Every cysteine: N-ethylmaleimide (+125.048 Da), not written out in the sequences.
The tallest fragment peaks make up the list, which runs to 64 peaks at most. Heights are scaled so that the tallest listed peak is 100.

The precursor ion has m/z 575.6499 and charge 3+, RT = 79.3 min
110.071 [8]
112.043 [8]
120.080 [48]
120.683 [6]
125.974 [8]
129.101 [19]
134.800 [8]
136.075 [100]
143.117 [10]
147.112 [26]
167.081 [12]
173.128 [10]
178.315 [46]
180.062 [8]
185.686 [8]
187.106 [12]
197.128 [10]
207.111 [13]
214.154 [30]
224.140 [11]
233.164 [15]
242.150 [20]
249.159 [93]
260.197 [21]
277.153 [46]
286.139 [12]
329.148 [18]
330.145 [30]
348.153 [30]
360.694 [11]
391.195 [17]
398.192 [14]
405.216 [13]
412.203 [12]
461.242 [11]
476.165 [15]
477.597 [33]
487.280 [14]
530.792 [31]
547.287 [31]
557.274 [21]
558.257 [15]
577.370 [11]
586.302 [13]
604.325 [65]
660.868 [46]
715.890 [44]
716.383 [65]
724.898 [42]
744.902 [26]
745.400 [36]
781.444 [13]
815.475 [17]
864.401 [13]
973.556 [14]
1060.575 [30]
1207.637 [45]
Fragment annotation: 147.112 y1 +K | 260.197 y2 +L | 577.370 y5 +FAV | 815.475 y7 +TH | 973.556 y9 +SA | 487.280 y9^2+ | 1060.575 y10 +S | 530.792 y10^2+ | 1207.637 y11 +F | 604.325 y11^2+ | 660.868 y12^2+ +I | 724.898 y13^2+ +Q | 781.444 y14^2+ +L | 277.153 b2 +YL | 405.216 b3 +Q | 129.101 y1-H2O | 715.890 y13-H2O^2+ | 716.383 y13-NH3^2+ | 249.159 a2 | 214.154 internal-LQ-CO | 242.150 internal-LQ | 110.071 imm. H | 120.080 imm. F | 136.075 imm. Y
Peptide matches:
  YLQIFSSATHFAVLK, confident
PTMs: none; Monoisotopic mass: 1723.9297 Da; Mass error: -1.1 ppm; Cleavages seen: 10 of 14

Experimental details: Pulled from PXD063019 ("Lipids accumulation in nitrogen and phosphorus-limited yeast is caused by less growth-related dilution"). Organisms in this study: Yarrowia lipolytica and Rhodotorula toruloides. Conditions of this sample: strain: IFO0880; material: cells; method: label-free data-dependent acquisition, Orbitrap Fusion Lumos. Digestion: trypsin. Acquired with HCD fragmentation.